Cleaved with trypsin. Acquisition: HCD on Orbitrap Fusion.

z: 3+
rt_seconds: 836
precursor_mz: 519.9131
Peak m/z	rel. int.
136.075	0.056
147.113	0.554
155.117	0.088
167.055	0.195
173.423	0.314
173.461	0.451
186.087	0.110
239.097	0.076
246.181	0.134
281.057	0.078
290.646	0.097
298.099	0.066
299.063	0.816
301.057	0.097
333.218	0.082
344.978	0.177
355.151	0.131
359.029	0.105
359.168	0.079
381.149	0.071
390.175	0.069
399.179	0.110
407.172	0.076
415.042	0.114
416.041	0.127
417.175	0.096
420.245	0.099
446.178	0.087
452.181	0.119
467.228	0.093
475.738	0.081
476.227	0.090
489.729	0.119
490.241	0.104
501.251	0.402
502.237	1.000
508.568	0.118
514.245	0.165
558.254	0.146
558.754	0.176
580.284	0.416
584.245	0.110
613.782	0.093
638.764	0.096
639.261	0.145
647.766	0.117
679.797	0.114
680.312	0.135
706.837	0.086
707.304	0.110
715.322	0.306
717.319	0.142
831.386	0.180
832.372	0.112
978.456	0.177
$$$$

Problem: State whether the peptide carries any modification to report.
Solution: Yep: carbamidomethylation on C9.

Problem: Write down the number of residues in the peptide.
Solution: The peptide has 13 residues.

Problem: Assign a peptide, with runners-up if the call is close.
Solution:
- KANEHFNHC[Carbamidomethyl]SSVK	very strong, 99%

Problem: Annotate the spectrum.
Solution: 147.113 y1 | 580.284 b5 | 715.322 y12²⁺ | 831.386 y7 | 978.456 b8 | 558.754 y9²⁺ isotope | 558.254 y9²⁺ | 246.181 y2 | 489.729 b8²⁺ | 647.766 b11-H2O²⁺ | 679.797 y11²⁺ | 399.179 internal-HFN | 420.245 y4 | 290.646 b5²⁺ | 333.218 y3 | 359.168 y6²⁺ | 381.149 internal-NEH

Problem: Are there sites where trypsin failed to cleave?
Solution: 1 skipped, after K1.